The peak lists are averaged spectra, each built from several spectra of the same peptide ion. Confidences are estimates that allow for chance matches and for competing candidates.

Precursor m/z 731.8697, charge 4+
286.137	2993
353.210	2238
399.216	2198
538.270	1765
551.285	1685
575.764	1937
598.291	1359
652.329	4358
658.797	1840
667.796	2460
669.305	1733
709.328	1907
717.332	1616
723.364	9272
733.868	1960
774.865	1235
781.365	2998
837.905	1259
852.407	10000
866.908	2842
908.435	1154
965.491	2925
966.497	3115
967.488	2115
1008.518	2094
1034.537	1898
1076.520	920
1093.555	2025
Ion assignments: 551.285 is y_4; 652.329 is y_5 +T; 723.364 is y_6 +A; 852.407 is y_7 +E; 965.491 is y_8 +L; 1093.555 is y_9 +Q; 286.137 is b_3 +LDG; 399.216 is b_4 +L; 774.865 is b_15^2+; 866.908 is b_17^2+ +PS; 1076.520 is y_9-17; 538.270 is y_9-18^2+; 837.905 is y_15-18^2+; 908.435 is b_9-17; 598.291 is int(PAMVQA); 966.497 is y_8 13C; 967.488 is y_8 13C2
Possible sequences:
1. LDGLPAMVQAVHSNDPSVQLEATTQFR (prob. 90%)
Modified residues: none; Calculated monoisotopic mass: 2923.4498 Da; Order not shown by the fragments: L1-G3, P5-D15, P16-S17, T24-R27

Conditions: Sample from Zea mays. For these spectra the fragmentation method was CID.